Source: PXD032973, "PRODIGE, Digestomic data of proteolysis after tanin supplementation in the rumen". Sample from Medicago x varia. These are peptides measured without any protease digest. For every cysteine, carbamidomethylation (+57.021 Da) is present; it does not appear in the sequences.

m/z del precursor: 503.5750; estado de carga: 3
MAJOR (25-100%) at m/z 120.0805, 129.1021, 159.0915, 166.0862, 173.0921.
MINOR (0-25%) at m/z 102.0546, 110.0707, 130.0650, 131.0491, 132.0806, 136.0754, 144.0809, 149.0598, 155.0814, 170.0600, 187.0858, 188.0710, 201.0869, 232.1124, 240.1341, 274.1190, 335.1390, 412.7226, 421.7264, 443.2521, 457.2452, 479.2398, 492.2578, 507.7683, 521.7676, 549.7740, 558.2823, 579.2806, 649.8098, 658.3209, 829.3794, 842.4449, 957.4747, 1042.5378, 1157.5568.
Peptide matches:
#1 AEKNRKDAEDWF: 99%
Elemental formula: C66H97N19O22
Monoisotopic mass: 1507.7056 Da
Matched intensity: 65%
Bonds covered: 6 of 11
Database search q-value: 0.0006
Peaks accounted for:
- 102.0546: imm(E)
- 120.0805: imm(F)
- 159.0915: imm(W)
- 166.0862: y1
- 173.0921: a2
- 201.0869: b2
- 412.7226: b7-H2O 2+
- 421.7264: b7 2+
- 457.2452: b8 2+
- 521.7676: b9 2+
- 579.2806: b10 2+
- 842.4449: b7
- 1042.5378: b9
- 1157.5568: b10